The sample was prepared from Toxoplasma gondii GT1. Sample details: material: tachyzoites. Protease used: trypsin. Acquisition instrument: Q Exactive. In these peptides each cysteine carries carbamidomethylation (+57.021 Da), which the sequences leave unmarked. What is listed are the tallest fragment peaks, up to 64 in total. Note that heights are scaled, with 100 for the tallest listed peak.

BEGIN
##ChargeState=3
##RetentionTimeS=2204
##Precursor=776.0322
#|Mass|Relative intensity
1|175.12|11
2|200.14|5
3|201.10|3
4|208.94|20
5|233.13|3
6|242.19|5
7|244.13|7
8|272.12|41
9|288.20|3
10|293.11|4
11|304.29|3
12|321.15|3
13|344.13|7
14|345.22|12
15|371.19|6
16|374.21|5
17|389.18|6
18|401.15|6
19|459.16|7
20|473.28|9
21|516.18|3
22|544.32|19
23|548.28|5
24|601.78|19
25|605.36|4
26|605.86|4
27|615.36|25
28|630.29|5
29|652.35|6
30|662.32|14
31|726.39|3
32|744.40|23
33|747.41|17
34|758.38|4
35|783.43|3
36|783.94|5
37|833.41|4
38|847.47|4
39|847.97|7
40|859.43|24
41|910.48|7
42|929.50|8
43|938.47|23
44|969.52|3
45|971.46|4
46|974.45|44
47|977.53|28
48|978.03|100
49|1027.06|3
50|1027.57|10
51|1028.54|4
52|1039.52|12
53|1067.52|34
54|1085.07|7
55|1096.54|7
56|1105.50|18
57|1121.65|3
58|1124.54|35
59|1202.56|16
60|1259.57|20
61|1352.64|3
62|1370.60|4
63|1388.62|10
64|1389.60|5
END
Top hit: YRVENLYEGPMDDEAAQGIR
Est. probability: 99%
Not ruled out: none found
Precursor mass error: +2.2 ppm
Matched intensity: 61%
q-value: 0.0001
Source protein: Putative translation elongation factor 2 family protein (TGGT1_205470, A0A125YJ59)
Position in protein: 341-360
Assigned peaks: 175.12 [y1], 288.20 [y2], 345.22 [y3], 473.28 [y4], 544.32 [y5], 615.36 [y6], 744.40 [y7], 859.43 [y8], 974.45 [y9], 1105.50 [y10], 1202.56 [y11], 601.78 [y11²⁺], 1259.57 [y12], 630.29 [y12²⁺], 1388.62 [y13], 548.28 [b4], 662.32 [b5], 938.47 [b7], 1067.52 [b8], 1124.54 [b9], 1352.64 [b11], 726.39 [y7-H2O], 1370.60 [y13-H2O], 758.38 [b6-NH3], 910.48 [a7], 1039.52 [a8], 1096.54 [a9], 272.12 [int EAA], 293.11 [int YE], 344.13 [int PMD], 401.15 [int GPMD], 459.16 [int PMDD]